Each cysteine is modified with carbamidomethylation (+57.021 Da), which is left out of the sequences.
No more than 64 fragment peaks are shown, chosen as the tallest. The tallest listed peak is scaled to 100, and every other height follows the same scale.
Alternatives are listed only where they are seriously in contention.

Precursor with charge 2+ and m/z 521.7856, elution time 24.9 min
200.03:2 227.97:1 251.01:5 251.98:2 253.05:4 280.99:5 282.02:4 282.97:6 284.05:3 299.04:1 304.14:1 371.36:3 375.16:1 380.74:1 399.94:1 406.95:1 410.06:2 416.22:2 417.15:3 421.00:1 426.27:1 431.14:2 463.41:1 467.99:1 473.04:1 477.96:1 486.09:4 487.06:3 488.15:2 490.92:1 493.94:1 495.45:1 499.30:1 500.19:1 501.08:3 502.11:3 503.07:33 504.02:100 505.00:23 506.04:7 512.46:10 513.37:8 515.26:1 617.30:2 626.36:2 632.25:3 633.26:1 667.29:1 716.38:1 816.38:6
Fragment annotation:
| m/z | ion |
|---|---|
| 417.15 | y4 |
| 617.30 | y6 +EA |
| 512.46 | parent-18^2 |
Suggested sequence: ALAAVEAGQGR, probability 80%; something else, probability 20%
Neutral mass: 1041.557 Da

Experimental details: Protein digestion was performed with trypsin. Fragmentation: CID. Expect fragment mass errors of up to 0.5 m/z.